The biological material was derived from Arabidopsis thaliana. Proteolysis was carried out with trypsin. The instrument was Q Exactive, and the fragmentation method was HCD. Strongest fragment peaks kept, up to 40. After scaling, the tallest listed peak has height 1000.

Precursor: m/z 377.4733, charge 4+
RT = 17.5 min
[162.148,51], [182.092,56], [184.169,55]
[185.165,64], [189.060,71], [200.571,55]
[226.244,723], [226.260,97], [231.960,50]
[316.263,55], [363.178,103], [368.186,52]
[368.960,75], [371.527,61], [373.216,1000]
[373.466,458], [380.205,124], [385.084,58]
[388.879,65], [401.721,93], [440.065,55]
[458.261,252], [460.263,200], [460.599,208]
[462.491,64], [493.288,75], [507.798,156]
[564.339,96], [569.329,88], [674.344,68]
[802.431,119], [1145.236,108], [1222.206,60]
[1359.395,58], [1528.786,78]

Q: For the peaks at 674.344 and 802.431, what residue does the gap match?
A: Observed difference: 128.087. Matching residue: lysine (K). Residue mass: 128.095.

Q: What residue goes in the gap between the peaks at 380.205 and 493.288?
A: A residue mass of 113.084, that of leucine or isoleucine (L/I), matches the observed gap of 113.083.

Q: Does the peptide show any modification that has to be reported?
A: Affirmative: carbamidomethylation on C12.

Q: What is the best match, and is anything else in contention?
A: KGGHIVIKNRPC(+57.02)K [99%]

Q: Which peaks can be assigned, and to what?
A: 373.216 = prec-NH3^4; 373.466 = prec-NH3^4 isotope; 458.261 = y7^2; 460.599 = y12^3 isotope; 460.263 = y12^3; 507.798 = y8^2; 380.205 = b4; 802.431 = y6; 363.178 = b4-NH3; 564.339 = y9^2; 401.721 = y6^2; 493.288 = b5; 674.344 = y5; 182.092 = b4-NH3^2

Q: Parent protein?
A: Eukaryotic translation initiation factor 5A-2 (ELF5A-2, Q93VP3), residues 28 to 40 (other genes whose proteins hold it: 1).

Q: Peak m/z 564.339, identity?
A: The peak at m/z 564.339 is the ion y9^2, which here means the last 9 residues (IVIKNRPCK), charge 2+.